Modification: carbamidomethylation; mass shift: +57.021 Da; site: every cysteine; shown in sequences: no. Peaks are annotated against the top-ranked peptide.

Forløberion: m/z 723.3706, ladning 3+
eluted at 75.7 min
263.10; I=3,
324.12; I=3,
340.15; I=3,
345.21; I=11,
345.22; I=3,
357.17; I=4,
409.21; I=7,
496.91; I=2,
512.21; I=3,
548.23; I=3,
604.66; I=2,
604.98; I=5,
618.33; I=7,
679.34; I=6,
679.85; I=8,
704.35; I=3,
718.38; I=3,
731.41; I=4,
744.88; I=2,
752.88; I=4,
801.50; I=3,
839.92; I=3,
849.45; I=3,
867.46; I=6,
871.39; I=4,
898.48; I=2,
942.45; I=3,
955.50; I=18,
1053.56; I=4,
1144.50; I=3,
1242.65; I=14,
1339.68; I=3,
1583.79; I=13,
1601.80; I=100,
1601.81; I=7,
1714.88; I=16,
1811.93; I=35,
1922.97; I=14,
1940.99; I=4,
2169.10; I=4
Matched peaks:
ion	m/z
internal FD	263.10
b3-NH3	340.15
y3	345.21
b3	357.17
internal PFDTS	548.23
y5	618.33
y12²⁺	679.34
y12²⁺ M+1	679.85
y6	731.41
y13²⁺	752.88
y8	955.50
y11	1242.65
y14-H2O	1583.79
y14	1601.80
y15	1714.88
y16	1811.93
y17-H2O	1922.97
y17	1940.99
Peptide matches:
1. LNEPLPFDTSVSHLCLPTK (prob. 0.99)
Modified residues: only the fixed ones
Molecular formula: C97H154N24O30S
Calculated mass: 2167.0983 Da
Error: -3.9 ppm
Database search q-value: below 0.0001
Precursor neutral mass: 2167.090 Da

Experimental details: Protein digestion was performed with trypsin. Analysis was carried out on timsTOF Pro.